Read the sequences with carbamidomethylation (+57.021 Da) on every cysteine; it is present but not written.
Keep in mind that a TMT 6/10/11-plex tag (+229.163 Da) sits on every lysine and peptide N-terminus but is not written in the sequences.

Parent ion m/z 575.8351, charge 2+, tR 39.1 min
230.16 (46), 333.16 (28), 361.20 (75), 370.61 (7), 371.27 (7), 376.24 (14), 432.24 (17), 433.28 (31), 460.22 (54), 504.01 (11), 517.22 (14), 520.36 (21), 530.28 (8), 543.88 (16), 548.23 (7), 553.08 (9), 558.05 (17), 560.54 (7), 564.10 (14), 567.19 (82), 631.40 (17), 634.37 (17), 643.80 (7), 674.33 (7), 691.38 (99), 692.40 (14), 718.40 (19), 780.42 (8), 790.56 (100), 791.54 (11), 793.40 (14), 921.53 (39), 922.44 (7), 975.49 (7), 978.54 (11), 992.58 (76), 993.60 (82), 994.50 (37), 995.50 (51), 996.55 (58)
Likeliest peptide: MVGNSGK
Match confidence: 99%
Also possible: none in contention
Error: -2.2 ppm | Intensity explained: 53% | Backbone bonds with an ion: 6 of 6 | Protein match: Protein-L-isoaspartate(D-aspartate) O-methyltransferase (Pcmt1, P23506) | Protein positions: 99-105 | Residues the ladder does not order: none
Peaks accounted for:
230.16 46 ?
333.16 28 a1
361.20 75 b1
370.61 7 ?
371.27 7 ?
376.24 14 y1
432.24 17 a2
433.28 31 y2
460.22 54 b2
504.01 11 ?
517.22 14 b3
520.36 21 y3
530.28 8 ?
543.88 16 ?
548.23 7 ?
553.08 9 ?
558.05 17 ?
560.54 7 ?
564.10 14 ?
567.19 82 p-H2O 2+
631.40 17 b4
634.37 17 y4
643.80 7 ?
674.33 7 y5-NH3
691.38 99 y5
692.40 14 y5 13C
718.40 19 b5
780.42 8 ?
790.56 100 y6
791.54 11 y6 13C
793.40 14 ?
921.53 39 ?
922.44 7 ?
975.49 7 ?
978.54 11 ?
992.58 76 ?
993.60 82 ?
994.50 37 ?
995.50 51 ?
996.55 58 ?

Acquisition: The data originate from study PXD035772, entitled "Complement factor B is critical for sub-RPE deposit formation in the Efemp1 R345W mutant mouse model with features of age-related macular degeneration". This sample is of Mus musculus origin. The proteins were cleaved with trypsin. Instrument = Orbitrap Fusion Lumos; fragmentation = CID. Expect fragment mass errors of up to 0.5 m/z.